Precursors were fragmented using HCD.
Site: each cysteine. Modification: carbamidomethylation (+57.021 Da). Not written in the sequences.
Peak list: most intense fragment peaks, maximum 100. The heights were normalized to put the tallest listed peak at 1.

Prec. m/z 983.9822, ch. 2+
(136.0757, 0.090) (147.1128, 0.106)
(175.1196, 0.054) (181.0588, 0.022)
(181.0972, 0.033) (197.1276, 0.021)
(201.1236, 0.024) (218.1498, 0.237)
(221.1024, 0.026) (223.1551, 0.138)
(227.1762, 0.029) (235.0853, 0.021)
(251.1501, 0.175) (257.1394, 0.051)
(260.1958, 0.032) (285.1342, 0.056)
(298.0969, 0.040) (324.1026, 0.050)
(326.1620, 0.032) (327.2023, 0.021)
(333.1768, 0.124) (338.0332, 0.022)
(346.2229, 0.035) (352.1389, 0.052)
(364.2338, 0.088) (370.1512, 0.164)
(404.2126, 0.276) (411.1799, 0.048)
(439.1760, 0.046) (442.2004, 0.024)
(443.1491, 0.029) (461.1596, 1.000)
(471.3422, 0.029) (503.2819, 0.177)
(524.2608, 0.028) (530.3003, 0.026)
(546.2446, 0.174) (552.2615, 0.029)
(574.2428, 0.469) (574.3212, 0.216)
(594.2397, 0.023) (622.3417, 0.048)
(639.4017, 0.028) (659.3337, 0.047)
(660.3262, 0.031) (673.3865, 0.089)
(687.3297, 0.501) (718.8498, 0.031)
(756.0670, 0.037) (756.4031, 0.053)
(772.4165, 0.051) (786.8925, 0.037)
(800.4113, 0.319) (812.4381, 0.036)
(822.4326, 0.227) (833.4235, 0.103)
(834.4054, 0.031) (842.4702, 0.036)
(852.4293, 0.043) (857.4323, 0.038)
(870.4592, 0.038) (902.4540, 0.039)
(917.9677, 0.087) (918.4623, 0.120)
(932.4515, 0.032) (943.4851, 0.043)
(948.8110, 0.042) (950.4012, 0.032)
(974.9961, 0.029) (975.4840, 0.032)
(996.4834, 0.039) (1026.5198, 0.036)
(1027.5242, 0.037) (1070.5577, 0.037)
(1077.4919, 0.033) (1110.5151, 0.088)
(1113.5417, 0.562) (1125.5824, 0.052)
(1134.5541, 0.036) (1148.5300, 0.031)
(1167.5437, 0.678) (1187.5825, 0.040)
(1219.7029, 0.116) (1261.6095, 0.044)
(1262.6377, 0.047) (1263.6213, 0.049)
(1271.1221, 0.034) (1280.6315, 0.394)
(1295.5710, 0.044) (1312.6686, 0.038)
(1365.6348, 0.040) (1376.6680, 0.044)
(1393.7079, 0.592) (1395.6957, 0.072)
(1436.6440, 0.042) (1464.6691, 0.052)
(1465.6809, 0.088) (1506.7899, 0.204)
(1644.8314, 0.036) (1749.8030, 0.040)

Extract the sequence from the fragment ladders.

For precursor m/z 983.9822 and charge 2+: neutral mass 1965.950 Da.

For the y series, read from the C-terminus and start from water plus a proton (19.018):
y1 147.1128: +128.0950 = K
y2 218.1498: +71.0370 = A
y3 333.1768: +115.0270 = D
y4 404.2126: +71.0358 = A
y5 503.2819: +99.0693 = V
y6 574.3212: +71.0393 = A
y7 673.3865: +99.0653 = V
y8 833.4235: +160.0370 = C(+57.02)
y9 996.4834: +163.0599 = Y
y10 1110.5151: +114.0317 = N
y11 1167.5437: +57.0286 = G
y12 1280.6315: +113.0878 = L/I
y13 1393.7079: +113.0764 = L/I
y14 1506.7899: +113.0820 = L/I
Final y -> MH+: 460.17 = a stretch that the mass alone does not identify

Stepping through the b ions from the N-terminus, beginning from a proton (1.007):
b2 324.1026: +323.0953 = tentatively C(+57.02) + Y, order unknown
b3 461.1596: +137.0570 = H
b4 574.2428: +113.0832 = L/I
b5 687.3297: +113.0869 = L/I
b6 800.4113: +113.0816 = L/I
b7 857.4323: +57.0210 = G
b9 1134.5541: +277.1218 = tentatively N + Y, order unknown
b 1749.8030: +615.2489 = a stretch that the mass alone does not identify
What is left from the last b ion to MH+ less water: 199.14 = tentatively A + K, order unknown

These steps get as far as [gap 323.0953]HLLLGNYCVAVADAK, leaving the gaps open. I and L are not distinguished.

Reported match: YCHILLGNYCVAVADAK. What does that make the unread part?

YC(cam) accounts for the 323.0953 gap (calc. 323.094).
Whole peptide: calculated 1965.944 Da, measured 1965.950.

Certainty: very high
What each peak is:
m/z 461.16: b3+
m/z 1167.54: y11+
m/z 1393.71: y13+
m/z 687.33: b5+
m/z 574.24: b4+
m/z 1280.63: y12+
m/z 800.41: b6+
m/z 404.21: y4+
m/z 218.15: y2+
m/z 822.43: y15++
m/z 574.32: y6+
m/z 1506.79: y14+
m/z 503.28: y5+
m/z 251.15: internal HI
m/z 546.24: a4+
m/z 223.16: internal HI-CO
m/z 333.18: y3+
m/z 147.11: y1+
m/z 833.42: y8+
m/z 136.08: imm(Y)
m/z 673.39: y7+
m/z 364.23: internal HIL
m/z 1110.52: y10+
m/z 1465.68: b12+ 13C
m/z 1464.67: b12+
m/z 772.42: a6+
m/z 324.10: b2+
m/z 1263.62: y12-NH3+
m/z 411.18: internal CHI
m/z 659.33: a5+
m/z 1376.67: y13-NH3+
m/z 298.10: internal CH
m/z 1749.80: b15+
m/z 996.48: y9+
m/z 902.45: y16++
m/z 857.43: b7+
m/z 1134.55: b9+
m/z 227.18: internal IL
m/z 443.15: b3-H2O+
m/z 524.26: internal CHIL
m/z 201.12: y2-NH3+